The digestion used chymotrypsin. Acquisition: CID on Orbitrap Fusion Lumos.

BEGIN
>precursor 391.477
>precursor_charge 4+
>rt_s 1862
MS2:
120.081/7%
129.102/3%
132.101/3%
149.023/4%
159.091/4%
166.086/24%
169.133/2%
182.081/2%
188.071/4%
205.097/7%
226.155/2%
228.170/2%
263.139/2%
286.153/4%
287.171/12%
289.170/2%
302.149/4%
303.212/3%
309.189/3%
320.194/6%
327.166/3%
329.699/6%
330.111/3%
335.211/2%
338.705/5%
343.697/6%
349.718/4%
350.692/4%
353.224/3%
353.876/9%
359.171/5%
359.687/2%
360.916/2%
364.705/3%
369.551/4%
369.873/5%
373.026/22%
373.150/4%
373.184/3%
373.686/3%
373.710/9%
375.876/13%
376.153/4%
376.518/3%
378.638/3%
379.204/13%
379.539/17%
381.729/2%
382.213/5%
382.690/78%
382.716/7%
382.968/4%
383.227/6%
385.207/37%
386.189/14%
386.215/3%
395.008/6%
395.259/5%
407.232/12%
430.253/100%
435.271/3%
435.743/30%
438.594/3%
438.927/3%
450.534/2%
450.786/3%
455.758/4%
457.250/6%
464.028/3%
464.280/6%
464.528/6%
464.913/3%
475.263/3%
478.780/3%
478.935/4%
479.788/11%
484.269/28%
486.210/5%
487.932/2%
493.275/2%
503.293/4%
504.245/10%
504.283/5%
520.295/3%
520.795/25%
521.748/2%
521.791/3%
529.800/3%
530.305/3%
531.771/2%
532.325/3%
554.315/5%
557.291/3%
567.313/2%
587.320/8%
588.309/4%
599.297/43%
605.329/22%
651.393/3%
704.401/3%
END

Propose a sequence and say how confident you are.
  KIFDTVLEKADKR, probable, 95%

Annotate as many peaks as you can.
y2	303.212
y5^2	309.189
y6^2	373.710
y7^2	430.253
y7^3	287.171
y8^2	479.788
y8^3	320.194
y9^2	530.305
y9^3	353.876
y12^3	478.935
b4	504.283
b5	605.329
b6	704.401
y6-H2O^2	364.705
b5-H2O	587.320
b5-NH3	588.309
b6-H2O^2	343.697
imm F	120.081

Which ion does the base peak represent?
Assignment for m/z 430.253: y7^2, i.e. the last 7 residues (LEKADKR), charge 2+.

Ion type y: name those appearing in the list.
y2, y5, y6, y7, y8, y9 and y12.

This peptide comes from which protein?
TOG domain-containing protein (CHLRE_14g633750v5, A0A2K3CZ10), residues 820 to 832.

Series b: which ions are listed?
b4, b5 and b6.